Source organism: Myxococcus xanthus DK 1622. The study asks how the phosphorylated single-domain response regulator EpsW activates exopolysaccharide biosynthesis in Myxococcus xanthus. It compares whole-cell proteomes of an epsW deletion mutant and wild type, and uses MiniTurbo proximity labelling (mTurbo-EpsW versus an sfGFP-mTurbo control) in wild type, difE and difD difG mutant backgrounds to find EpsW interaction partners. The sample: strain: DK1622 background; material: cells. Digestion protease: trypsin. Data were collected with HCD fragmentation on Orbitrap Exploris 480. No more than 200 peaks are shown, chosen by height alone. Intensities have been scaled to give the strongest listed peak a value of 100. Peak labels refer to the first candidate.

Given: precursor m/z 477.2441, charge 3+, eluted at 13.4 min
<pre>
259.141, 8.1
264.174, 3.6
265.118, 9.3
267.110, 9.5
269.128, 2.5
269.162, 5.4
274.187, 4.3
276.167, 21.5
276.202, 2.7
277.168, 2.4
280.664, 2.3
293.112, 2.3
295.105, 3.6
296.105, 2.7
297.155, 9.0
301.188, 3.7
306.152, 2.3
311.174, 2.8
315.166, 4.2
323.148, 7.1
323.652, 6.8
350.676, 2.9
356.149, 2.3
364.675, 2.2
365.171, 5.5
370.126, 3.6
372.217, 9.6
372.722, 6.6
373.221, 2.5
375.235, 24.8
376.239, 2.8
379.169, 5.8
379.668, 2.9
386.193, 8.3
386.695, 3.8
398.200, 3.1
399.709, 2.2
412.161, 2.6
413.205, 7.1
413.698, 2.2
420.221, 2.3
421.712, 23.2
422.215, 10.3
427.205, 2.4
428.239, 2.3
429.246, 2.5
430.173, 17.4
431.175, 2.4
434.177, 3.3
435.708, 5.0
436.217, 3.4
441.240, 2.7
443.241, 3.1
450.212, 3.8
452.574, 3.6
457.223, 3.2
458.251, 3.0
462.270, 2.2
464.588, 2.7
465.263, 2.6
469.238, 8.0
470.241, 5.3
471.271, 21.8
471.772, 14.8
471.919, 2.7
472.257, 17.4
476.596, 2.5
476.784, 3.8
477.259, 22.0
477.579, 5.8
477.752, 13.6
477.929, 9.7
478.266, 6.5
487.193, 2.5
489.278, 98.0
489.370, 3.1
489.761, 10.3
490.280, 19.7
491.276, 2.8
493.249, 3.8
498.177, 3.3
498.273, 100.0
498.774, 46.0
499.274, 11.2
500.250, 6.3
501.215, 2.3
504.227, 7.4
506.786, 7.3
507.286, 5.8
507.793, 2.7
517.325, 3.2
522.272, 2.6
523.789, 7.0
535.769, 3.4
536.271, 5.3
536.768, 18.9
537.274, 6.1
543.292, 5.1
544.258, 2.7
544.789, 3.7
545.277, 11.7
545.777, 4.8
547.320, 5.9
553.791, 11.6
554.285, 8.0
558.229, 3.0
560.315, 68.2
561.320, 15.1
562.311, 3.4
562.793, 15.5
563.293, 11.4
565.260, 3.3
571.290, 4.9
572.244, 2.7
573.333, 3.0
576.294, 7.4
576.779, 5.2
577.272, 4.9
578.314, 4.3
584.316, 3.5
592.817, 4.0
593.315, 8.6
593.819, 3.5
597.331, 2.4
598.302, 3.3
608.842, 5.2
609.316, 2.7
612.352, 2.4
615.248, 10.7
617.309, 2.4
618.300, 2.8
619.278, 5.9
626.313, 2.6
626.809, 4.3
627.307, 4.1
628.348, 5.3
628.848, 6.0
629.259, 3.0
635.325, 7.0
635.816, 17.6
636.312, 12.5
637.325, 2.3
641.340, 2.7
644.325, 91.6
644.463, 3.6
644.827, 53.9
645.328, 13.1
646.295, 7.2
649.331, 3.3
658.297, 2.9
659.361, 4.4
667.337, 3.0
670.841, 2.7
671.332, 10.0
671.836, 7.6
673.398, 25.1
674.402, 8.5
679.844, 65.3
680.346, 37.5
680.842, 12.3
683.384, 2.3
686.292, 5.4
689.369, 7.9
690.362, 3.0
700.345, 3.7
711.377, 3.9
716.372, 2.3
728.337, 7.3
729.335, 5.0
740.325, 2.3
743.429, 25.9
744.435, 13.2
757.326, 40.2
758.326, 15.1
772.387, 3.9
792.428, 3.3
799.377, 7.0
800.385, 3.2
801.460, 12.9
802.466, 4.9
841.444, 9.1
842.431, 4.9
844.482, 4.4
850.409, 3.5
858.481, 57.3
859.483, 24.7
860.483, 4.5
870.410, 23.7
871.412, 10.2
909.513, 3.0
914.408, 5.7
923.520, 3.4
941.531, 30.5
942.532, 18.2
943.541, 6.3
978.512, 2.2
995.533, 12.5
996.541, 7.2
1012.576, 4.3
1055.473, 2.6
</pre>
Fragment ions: 276.167: y2 +TR; 375.235: y3 +V; 489.278: y4 +N; 560.315: y5 +A; 280.664: y5++; 673.398: y6 +L; 801.460: y7 +Q; 858.481: y8 +G; 995.533: y9 +H; 498.273: y9++; 562.793: y10++ +E; 644.325: y11++ +Y; 679.844: y12++ +A; 572.244: b5; 757.326: b7 +GQ; 379.169: b7++; 870.410: b8 +L; 435.708: b8++; 259.141: y2-NH3; 471.271: y4-H2O; 543.292: y5-NH3; 841.444: y8-NH3; 978.512: y9-NH3; 489.761: y9-NH3++; 553.791: y10-H2O++; 554.285: y10-NH3++; 635.325: y11-H2O++; 635.816: y11-NH3++; 670.841: y12-H2O++; 671.332: y12-NH3++; 729.335: a7; 265.118: internal-YE-CO; 267.110: internal-EH; 293.112: internal-YE; 323.148: internal-HGQ; 412.161: internal-YEH-H2O; 430.173: internal-YEH; 487.193: internal-YEHG; 277.168: y2 isotope; 376.239: y3 isotope; 379.668: b7++ isotope; 431.175: internal-YEH isotope; 490.280: y4 isotope; 498.774: y9++ isotope; 499.274: y9++ 2nd isotope; 561.320: y5 isotope; 563.293: y10++ isotope; 644.827: y11++ isotope; 645.328: y11++ 2nd isotope; 671.836: y12-NH3++ isotope; 674.402: y6 isotope; 680.346: y12++ isotope; 680.842: y12++ 2nd isotope; 758.326: b7 isotope; 802.466: y7 isotope; 859.483: y8 isotope; 860.483: y8 2nd isotope; 871.412: b8 isotope; 996.541: y9 isotope
Interpretation: AAYEHGQLANVTR (0.99)
Theoretical neutral mass: 1428.7110 Da
Error: -0.4 ppm
Share of listed intensity explained: 60%
Bonds covered: 11 of 12
From protein: DNA 3'-5' helicase (MXAN_1992, Q1DAU6)
Precursor neutral mass: 1428.710 Da
Order not fixed by the main ion series: T12-R13
Apparently also in the isolation window: ATAATAPTPEELKK (3+), giving 315.166: b4; 743.429: y6; 844.482: y7; 941.531: y8